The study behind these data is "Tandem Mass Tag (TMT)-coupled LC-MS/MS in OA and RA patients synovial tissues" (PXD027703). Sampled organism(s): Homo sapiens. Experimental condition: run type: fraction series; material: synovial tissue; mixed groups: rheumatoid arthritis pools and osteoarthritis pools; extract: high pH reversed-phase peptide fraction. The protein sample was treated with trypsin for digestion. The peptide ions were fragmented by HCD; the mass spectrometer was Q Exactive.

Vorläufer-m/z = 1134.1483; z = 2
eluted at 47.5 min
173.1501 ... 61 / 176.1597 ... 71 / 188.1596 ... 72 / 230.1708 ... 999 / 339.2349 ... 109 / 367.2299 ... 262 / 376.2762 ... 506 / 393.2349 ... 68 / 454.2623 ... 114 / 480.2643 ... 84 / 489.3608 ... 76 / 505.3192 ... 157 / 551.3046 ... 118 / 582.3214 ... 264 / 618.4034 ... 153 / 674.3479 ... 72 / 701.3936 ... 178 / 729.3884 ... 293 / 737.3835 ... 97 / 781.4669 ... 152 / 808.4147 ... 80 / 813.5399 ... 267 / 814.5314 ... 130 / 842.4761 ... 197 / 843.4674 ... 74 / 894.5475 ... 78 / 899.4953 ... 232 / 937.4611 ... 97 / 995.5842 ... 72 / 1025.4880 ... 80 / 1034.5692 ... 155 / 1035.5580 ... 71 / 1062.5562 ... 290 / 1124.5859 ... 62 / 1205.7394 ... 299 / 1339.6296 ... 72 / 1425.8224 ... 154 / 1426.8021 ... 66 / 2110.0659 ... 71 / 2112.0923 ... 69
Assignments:
mz,ion
376.28,y1
505.32,y2
618.40,y3
781.47,y4
894.55,y5
1205.74,y8
1425.82,y10
367.23,b1
454.26,b2
582.32,b3
729.39,b4
842.48,b5
899.50,b6
1062.56,b7
339.23,a1
701.39,a4
1034.57,a7
230.17,whole tag
Best match: [TMT6plex]-HSQFIGYPITLYLEK[TMT6plex]
Certainty: toss-up
Competing matches: [TMT6plex]-HSQFLGYPITLYLEK[TMT6plex] (toss-up)
These differ only by I and L, which have the same mass.
Further peaks fit a co-eluting peptide: [TMT6plex]-YSAWAESVTNLPQVIK[TMT6plex] [z=2] - b2 480.26, y2 489.36, b3 551.30, b4 737.38, b5 808.41, y5 813.54, b6 937.46